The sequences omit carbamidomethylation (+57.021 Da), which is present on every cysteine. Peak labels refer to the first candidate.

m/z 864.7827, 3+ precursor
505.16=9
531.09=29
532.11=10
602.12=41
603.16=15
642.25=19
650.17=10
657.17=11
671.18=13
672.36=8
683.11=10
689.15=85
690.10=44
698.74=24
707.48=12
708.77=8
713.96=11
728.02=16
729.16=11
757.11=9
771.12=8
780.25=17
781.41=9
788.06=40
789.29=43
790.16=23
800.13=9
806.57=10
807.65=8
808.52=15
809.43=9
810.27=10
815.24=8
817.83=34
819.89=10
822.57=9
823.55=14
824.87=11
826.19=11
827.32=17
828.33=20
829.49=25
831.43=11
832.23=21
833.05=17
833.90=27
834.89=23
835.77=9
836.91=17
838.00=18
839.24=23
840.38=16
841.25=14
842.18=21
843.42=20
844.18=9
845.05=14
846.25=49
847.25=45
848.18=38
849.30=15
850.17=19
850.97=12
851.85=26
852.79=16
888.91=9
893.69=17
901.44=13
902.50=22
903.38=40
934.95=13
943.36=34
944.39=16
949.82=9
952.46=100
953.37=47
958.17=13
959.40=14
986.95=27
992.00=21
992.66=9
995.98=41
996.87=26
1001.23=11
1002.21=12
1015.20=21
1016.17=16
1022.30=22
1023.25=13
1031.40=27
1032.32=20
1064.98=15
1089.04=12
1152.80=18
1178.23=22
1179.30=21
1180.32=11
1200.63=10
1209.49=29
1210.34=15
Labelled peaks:
531.09 y4
532.11 y4 isotope
602.12 y5
603.16 y5 isotope
689.15 y6
690.10 y6 isotope
788.06 y7
789.29 b15 2+
817.83 b16 2+
828.33 b8
839.24 y16 2+
846.25 b17 2+
901.44 y8
903.38 b18 2+
943.36 b19-H2O 2+
952.46 b19 2+
995.98 b20 2+
1031.40 b21 2+
1089.04 b22 2+
1209.49 b24 2+
Best hit: ARPSDTLSSIADSIYGGLVSADQLR - 0.99
PTMs: none | Error: +2.8 ppm | Intensity explained: 36% | Order not fixed by the main ion series: A1-S8, I10-Y15, Q23-L24

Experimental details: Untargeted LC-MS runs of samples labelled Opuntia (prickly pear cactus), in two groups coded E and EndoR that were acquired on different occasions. Digestion was done with trypsin. The experiment used CID for fragmentation. Fragment tolerance: 0.5 m/z.